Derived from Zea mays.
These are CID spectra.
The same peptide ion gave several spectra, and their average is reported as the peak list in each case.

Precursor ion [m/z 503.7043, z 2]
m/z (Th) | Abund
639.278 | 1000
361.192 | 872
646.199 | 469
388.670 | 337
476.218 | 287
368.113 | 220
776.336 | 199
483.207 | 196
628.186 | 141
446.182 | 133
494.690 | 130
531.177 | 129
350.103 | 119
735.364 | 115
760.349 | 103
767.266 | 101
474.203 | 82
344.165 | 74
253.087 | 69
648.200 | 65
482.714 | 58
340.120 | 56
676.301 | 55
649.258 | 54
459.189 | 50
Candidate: DDHYDWR (0.99)
Modified residues: none; Elemental formula: C44H55N13O15; Calculated mass: 1005.3941 Da; Matched intensity: 84%; Bond coverage: 5 of 6
Annotated peaks:
- int(DH), 253.09
- a3, 340.12
- y2-NH3, 344.17
- b3-H2O, 350.10
- y2, 361.19
- b3, 368.11
- y5^2+, 388.67
- y6^2+, 446.18
- y3-NH3, 459.19
- y3, 476.22
- prec-H2O^2+, 494.69
- b4, 531.18
- b5-H2O, 628.19
- y4, 639.28
- b5, 646.20
- y5, 776.34